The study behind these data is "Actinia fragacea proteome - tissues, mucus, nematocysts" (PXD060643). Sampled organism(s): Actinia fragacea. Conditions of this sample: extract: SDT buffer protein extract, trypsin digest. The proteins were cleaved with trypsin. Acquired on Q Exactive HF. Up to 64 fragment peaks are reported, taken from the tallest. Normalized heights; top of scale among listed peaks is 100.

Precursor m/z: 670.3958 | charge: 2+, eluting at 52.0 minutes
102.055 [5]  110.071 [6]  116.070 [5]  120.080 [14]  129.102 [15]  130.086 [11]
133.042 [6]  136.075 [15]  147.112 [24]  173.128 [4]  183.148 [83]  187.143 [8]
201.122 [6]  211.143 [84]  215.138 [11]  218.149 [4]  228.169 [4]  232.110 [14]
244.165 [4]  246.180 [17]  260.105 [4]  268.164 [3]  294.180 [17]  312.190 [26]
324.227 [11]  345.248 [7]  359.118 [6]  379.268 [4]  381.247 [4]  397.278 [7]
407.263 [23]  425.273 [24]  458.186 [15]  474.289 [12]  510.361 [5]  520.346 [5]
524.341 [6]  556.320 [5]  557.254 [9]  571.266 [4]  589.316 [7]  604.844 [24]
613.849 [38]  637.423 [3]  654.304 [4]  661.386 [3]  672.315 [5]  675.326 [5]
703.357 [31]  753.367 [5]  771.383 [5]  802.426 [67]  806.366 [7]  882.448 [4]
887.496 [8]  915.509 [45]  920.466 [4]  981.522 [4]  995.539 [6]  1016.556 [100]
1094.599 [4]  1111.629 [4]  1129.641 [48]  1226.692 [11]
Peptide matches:
1. LPLTIVNDEVVK (99%)
Modifications: none | Chemical formula: C61H106N14O19 | Mass error: +0.9 ppm | Share of listed intensity explained: 84% | Bond coverage: 11 of 11 | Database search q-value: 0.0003
Annotation:
102.055 [5](imm(E))  110.071 [6](unknown)  116.070 [5](unknown)  120.080 [14](unknown)  129.102 [15](y1-H2O)  130.086 [11](y1-NH3)
133.042 [6](unknown)  136.075 [15](unknown)  147.112 [24](y1)  173.128 [4](unknown)  183.148 [83](a2)  187.143 [8](int. LT-CO)
201.122 [6](unknown)  211.143 [84](b2)  215.138 [11](int. LT)  218.149 [4](unknown)  228.169 [4](y2-H2O)  232.110 [14](unknown)
244.165 [4](unknown)  246.180 [17](y2)  260.105 [4](unknown)  268.164 [3](unknown)  294.180 [17](int. PLT-H2O)  312.190 [26](int. PLT)
324.227 [11](b3)  345.248 [7](y3)  359.118 [6](int. NDE)  379.268 [4](unknown)  381.247 [4](unknown)  397.278 [7](a4)
407.263 [23](b4-H2O)  425.273 [24](b4)  458.186 [15](int. VNDE)  474.289 [12](y4)  510.361 [5](unknown)  520.346 [5](b5-H2O)
524.341 [6](int. PLTIV)  556.320 [5](y10-H2O^2)  557.254 [9](unknown)  571.266 [4](unknown)  589.316 [7](y5)  604.844 [24](y11-H2O^2)
613.849 [38](y11^2)  637.423 [3](b6)  654.304 [4](unknown)  661.386 [3](parent-H2O^2)  672.315 [5](unknown)  675.326 [5](unknown)
703.357 [31](y6)  753.367 [5](unknown)  771.383 [5](unknown)  802.426 [67](y7)  806.366 [7](unknown)  882.448 [4](unknown)
887.496 [8](unknown)  915.509 [45](y8)  920.466 [4](unknown)  981.522 [4](unknown)  995.539 [6](b9)  1016.556 [100](y9)
1094.599 [4](b10)  1111.629 [4](y10-H2O)  1129.641 [48](y10)  1226.692 [11](y11)